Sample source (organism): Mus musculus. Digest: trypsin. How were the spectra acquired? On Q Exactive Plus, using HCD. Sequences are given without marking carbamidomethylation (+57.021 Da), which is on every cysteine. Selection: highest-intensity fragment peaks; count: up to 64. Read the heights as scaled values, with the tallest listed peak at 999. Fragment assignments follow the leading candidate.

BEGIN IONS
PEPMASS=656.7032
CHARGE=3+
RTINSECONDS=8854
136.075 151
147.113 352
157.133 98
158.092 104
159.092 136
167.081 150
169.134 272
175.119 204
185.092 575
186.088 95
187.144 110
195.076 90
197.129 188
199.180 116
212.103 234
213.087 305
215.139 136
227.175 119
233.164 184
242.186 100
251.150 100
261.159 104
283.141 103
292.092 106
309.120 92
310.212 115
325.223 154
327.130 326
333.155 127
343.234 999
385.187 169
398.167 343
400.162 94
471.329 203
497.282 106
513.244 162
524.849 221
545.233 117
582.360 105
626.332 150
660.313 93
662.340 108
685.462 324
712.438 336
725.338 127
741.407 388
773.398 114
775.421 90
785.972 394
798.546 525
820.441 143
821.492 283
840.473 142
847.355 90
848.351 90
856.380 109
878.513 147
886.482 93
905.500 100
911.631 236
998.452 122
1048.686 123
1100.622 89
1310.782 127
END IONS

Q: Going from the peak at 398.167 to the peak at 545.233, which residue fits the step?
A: The spacing of 147.066 matches phenylalanine (F), whose residue mass is 147.068.

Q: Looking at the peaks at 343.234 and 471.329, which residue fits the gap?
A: Measured gap 128.095 versus residue mass 128.095: a match to lysine (K).

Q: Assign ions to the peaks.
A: 147.113: y(1) | 158.092: int(NA-28) | 169.134: int(PV-28) | 185.092: a(2) | 186.088: int(NA) | 187.144: int(LT-28) | 195.076: b(2)-18 | 197.129: int(PV) | 199.180: int(LL-28) | 212.103: int(PN) | 213.087: b(2) | 215.139: int(LT) | 227.175: int(LL) | 233.164: int(FL-28) | 242.186: int(LK) | 251.150: int(HL) | 261.159: int(FL) | 283.141: int(PNA) | 309.120: b(3)-18 | 325.223: y(3)-18 | 327.130: b(3) | 333.155: int(NAF) | 343.234: y(3) | 398.167: b(4) | 400.162: int(FDH) | 471.329: y(4) | 513.244: int(LFDH) | 524.849: y(9)(2+) | 545.233: b(5) | 582.360: y(10)(2+) | 685.462: y(6) | 712.438: y(12)(2+) | 785.972: y(13)(2+) | 798.546: y(7) | 821.492: y(14)(2+) | 878.513: y(15)(2+) | 911.631: y(8) | 1048.686: y(9) | 1310.782: y(11)

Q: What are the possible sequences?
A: DPNAFLFDHLLTLKPVK (99%)

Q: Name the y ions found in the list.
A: y1, y3, y4, y6, y7, y8, y9, y10, y11, y12, y13, y14 and y15.

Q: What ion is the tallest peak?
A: Assignment for m/z 343.234: y(3), i.e. the last 3 residues (PVK), charge 1+.